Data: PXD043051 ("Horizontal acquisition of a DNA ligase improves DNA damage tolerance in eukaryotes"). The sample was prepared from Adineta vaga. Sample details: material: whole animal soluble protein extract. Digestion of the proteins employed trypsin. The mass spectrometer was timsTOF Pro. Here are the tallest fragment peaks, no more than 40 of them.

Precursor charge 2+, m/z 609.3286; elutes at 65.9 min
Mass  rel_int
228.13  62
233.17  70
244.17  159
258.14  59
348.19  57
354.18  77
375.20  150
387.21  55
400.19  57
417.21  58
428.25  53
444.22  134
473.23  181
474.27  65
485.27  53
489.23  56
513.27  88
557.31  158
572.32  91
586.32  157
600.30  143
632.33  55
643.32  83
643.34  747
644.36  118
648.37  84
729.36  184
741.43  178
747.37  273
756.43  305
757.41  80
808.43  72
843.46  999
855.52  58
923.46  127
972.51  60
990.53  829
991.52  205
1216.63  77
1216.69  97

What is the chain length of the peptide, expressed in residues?
Peptide length = 12 residues.

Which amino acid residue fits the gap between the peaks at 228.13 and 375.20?
The peaks are 147.07 apart, matching phenylalanine (F) with residue mass 147.07.

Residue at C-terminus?
Lysine, i.e. K.

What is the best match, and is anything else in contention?
NIFSLGLGGDPK (high, 99%)

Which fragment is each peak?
[(843.46, "y9"), (990.53, "y10"), (643.34, "y7"), (756.43, "y8"), (473.23, "y5"), (244.17, "y2"), (557.31, "b5-18"), (586.32, "y6"), (375.20, "b3"), (444.22, "b4-18"), (228.13, "b2"), (972.51, "y10-18"), (258.14, "int. SLG")]